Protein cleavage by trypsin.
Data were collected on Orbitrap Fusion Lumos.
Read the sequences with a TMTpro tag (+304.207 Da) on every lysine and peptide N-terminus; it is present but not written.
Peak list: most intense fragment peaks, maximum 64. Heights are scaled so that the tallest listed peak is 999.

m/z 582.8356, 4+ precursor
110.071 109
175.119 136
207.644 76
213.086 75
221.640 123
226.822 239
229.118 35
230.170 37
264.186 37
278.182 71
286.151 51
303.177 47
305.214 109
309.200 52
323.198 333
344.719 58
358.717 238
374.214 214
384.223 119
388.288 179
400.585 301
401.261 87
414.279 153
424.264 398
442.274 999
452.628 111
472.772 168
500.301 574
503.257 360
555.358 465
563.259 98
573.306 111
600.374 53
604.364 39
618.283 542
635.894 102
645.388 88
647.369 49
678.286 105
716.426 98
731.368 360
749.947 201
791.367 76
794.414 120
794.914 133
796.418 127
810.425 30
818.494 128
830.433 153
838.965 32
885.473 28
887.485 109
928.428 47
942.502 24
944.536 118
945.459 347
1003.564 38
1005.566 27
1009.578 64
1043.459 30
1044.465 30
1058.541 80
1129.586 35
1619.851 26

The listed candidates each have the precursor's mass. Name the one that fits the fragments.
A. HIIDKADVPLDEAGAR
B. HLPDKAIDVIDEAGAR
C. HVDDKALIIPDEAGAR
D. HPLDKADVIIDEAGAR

B
Looking at matched b and y ions, we get 11 for A, 23 for B, 7 for C and 16 for D.

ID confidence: confident
Assignments:
| m/z | ion |
|---|---|
| 110.071 | immonium H |
| 175.119 | y1 |
| 213.086 | internal PD |
| 221.640 | b1^2 |
| 229.118 | internal ID |
| 278.182 | b2^2 |
| 286.151 | y3-NH3 |
| 303.177 | y3 |
| 305.214 | cleaved tag |
| 374.214 | y4 |
| 384.223 | b4^2 |
| 400.585 | b5^3 |
| 414.279 | a1 |
| 424.264 | b6^3 |
| 442.274 | b1 |
| 500.301 | b8^3 |
| 503.257 | y5 |
| 555.358 | b2 |
| 600.374 | b5^2 |
| 618.283 | y6 |
| 635.894 | b6^2 |
| 645.388 | internal PDK |
| 716.426 | internal PDKA |
| 731.368 | y7 |
| 749.947 | b8^2 |
| 830.433 | y8 |
| 838.965 | y13^2 |
| 887.485 | y14^2 |
| 928.428 | y9-NH3 |
| 944.536 | internal PDKAID |
| 945.459 | y9 |
| 1058.541 | y10 |
| 1129.586 | y11 |